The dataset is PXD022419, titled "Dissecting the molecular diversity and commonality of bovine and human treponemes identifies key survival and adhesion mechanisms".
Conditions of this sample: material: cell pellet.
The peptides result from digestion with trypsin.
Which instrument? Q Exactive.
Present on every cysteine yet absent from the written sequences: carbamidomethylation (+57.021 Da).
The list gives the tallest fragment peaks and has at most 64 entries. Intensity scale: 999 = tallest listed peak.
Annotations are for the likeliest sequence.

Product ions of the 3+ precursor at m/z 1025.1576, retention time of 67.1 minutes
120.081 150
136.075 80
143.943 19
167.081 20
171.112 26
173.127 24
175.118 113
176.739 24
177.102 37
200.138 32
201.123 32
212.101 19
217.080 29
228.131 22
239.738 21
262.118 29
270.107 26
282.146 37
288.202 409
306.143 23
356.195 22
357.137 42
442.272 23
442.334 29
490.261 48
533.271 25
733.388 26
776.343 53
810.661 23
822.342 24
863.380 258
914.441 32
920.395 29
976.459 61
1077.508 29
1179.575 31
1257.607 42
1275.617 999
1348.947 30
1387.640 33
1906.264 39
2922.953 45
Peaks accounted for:
imm. F: 120.081
imm. Y: 136.075
int. TV-28: 173.127
y1: 175.118
int. TV: 201.123
b3-18: 212.101
int. SE: 217.080
int. FN: 262.118
y2: 288.202
int. TGF: 306.143
y4: 490.261
y7: 776.343
y8: 863.380
b9-18: 920.395
y9: 976.459
y10: 1077.508
y12-18: 1257.607
y12: 1275.617
Best candidate: ASASEYETVTVTGFNLQPTTLSGNDSDIR (confidence 90%)
Mods: none
Elemental formula: C130H205N35O51
Precursor mass error: -0.5 ppm
From protein: Ig-like domain-containing protein (HMPREF9195_01375, A0AA87TGB8)
Protein positions: 1102-1130
Residues whose order the peaks leave open: A1-Q17, P18-T19, G23-D25, S26-D27